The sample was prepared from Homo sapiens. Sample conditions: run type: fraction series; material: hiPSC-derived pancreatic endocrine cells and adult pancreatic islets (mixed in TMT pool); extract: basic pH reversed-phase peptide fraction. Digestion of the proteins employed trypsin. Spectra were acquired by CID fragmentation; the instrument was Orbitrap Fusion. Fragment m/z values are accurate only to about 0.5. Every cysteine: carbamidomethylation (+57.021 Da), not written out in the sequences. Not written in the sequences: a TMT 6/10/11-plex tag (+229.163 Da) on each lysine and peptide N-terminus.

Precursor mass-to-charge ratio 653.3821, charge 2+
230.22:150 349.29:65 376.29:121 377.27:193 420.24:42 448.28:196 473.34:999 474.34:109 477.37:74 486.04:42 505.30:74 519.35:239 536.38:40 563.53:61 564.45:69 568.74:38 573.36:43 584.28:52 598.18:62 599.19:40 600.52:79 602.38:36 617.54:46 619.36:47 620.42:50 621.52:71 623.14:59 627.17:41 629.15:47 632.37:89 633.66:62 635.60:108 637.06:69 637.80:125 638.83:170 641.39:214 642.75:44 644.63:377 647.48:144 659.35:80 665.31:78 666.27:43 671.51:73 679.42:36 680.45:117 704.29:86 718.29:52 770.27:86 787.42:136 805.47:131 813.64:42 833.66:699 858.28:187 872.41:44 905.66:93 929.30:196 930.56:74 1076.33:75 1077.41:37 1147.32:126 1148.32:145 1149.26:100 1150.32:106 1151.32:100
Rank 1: FAAQGEPK, 99%
Theoretical neutral mass: 1304.7494 Da
Error: +0.2 ppm
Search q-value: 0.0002
Organism: Homo sapiens
Precursor neutral mass: 1304.750 Da
Order not shown by the fragments: none
Annotation:
y1: 376.29
y2: 473.34
y3: 602.38
y4: 659.35
y5: 787.42
b1: 377.27
b2: 448.28
b3: 519.35
b4: 647.48
b5: 704.29
b7: 930.56
y3-H2O: 584.28
y4-H2O: 641.39
a1: 349.29
a2: 420.24
a4: 619.36
a6: 805.47
prec-H2O^2+: 644.63
y2 13C: 474.34